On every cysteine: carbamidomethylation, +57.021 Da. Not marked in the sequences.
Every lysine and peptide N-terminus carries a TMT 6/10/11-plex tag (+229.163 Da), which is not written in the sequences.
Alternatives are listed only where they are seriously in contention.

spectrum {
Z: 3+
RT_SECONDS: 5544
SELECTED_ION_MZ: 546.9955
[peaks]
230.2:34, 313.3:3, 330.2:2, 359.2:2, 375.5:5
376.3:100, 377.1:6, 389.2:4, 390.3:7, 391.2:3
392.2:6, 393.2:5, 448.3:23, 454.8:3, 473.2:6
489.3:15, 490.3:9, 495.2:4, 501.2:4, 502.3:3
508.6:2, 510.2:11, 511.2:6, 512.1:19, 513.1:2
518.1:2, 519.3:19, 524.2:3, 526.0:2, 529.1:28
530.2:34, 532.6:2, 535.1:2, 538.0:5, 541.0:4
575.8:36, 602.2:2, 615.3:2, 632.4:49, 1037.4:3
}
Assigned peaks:
359.2: b1
376.3: y1
377.1: y1 M+1
454.8: b6 2+
473.2: y6 2+
489.3: y2
510.2: b7-H2O 2+
519.3: b7 2+
575.8: b8 2+
602.2: y3
632.4: b9 2+
1037.4: b7
Proposed sequence: EFSTLTELLK [firm, 99%]
Calculated monoisotopic mass: 1637.9646 Da | Share of listed intensity explained: 53% | Bonds covered: 6 of 9 | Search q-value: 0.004 | Source protein: Zinc finger ZZ-type and EF-hand domain-containing protein 1 (Zzef1, Q5SSH7) | Protein positions: 1057-1066 | Precursor neutral mass: 1637.965 Da | Order not fixed by the main ion series: F2-T4, L5-T6

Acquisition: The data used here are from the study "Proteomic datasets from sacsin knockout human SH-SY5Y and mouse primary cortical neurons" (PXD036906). Sample: Mus musculus. Protein digestion was performed with trypsin. The spectra were recorded with CID fragmentation. Fragment m/z values are accurate only to about 0.5.